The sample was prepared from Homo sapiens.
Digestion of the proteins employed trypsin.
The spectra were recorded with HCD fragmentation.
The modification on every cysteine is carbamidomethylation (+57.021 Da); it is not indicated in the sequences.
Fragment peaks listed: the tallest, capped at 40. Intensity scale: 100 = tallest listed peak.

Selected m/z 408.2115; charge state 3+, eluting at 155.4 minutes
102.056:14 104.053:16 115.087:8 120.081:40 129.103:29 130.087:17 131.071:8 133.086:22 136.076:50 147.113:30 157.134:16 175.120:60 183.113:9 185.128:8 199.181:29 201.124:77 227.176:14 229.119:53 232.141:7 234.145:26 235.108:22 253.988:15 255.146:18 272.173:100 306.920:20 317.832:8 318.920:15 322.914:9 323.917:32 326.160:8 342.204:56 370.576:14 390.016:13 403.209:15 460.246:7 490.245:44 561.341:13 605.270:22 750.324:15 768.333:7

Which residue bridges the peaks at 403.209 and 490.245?
The gap equals 87.036 and corresponds to serine (S), which has a residue mass of 87.032.

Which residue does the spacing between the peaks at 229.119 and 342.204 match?
The distance between the peaks is 113.085, which fits the residue mass of leucine or isoleucine (L/I), 113.084.

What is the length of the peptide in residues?
Residues: 10.

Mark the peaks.
y1+ +R (175.120); y2+ +P (272.173); y3+ +M (403.209); y4+ +S (490.245); y5+ +D (605.270); y6+ +Y (768.333); b2+ +DL (229.119); b3+ +L (342.204); y2-NH3+ (255.146); y6-H2O+ (750.324); a2+ (201.124); int(LL-CO) (199.181); int(LL) (227.176); immonium M (104.053); immonium Y (136.076)

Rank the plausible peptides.
1. DLLIYDSMPR [firm, 99%]

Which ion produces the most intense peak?
It is y2+ at m/z 272.173: the last 2 residues (PR), charge 1+.

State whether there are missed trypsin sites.
The peptide contains none.

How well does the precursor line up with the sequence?
The calculated m/z is 408.2094, so the error is +5.2 ppm.

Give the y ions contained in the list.
y1, y2, y3, y4, y5 and y6.